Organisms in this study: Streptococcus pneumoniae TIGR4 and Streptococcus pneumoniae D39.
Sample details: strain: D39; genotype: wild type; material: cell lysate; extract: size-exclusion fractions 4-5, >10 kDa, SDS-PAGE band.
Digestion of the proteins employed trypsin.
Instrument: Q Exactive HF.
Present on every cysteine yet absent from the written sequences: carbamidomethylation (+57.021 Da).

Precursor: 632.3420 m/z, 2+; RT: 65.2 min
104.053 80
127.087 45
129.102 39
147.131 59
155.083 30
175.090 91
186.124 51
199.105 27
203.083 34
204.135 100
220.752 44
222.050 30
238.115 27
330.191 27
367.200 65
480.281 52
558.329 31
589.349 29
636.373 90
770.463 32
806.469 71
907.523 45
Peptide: MAGPTGIGVLYGK
Estimated probability: 99%
PTMs: none; Molecular formula: C57H94N14O16S; Theoretical neutral mass: 1262.6693 Da; Precursor error: +0.1 ppm; Share of listed intensity explained: 75%; Source protein: Cysteine desulfurase (sufS, A0A0H2ZPW5); Residues: 224-236
Peaks accounted for:
y(2)	204.135
a(2)	175.090
y(6)	636.373
imm(M)	104.053
y(8)	806.469
y(3)	367.200
y(4)	480.281
y(2)-H2O	186.124
internal GP-CO	127.087
y(9)	907.523
y(1)-H2O	129.102
b(2)	203.083
internal GP	155.083
internal PT	199.105